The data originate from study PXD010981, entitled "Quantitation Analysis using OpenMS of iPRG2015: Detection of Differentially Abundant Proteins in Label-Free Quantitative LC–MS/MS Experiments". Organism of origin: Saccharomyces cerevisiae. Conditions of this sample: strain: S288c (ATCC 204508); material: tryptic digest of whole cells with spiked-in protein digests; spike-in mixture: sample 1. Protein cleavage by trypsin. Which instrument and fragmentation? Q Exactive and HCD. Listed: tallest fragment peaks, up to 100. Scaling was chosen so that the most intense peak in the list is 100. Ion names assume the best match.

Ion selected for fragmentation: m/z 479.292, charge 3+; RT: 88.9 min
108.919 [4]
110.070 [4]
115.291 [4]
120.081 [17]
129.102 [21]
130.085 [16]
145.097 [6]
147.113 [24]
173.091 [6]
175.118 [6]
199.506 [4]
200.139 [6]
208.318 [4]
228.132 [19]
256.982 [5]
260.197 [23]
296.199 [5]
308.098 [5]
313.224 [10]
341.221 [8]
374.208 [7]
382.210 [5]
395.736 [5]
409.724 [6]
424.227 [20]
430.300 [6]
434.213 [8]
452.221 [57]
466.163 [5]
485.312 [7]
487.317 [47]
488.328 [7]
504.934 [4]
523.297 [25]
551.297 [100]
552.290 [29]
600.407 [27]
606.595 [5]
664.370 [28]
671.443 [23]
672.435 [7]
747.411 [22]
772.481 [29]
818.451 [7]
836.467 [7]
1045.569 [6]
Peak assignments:
551.30: b5
452.22: b4
487.32: y5
772.48: y8
664.37: b6
600.41: y6
523.30: b11-H2O++
147.11: y1
671.44: y7
260.20: y2
747.41: b7-H2O
129.10: y1-H2O
424.23: a4
228.13: int(LGG)
130.09: y1-NH3
434.21: b4-H2O
374.21: b7-H2O++
836.47: b8
818.45: b8-H2O
409.72: b8-H2O++
173.09: int(TA)
430.30: y4
145.10: int(TA-CO)
1045.57: b11-H2O
110.07: imm. H
Assignment: [+57.0215]-HGTVVLTALGGILK, probability 0.55; H[+57.0215]GTVVLTALGGILK, probability 0.15
Observed mass: 1434.854 Da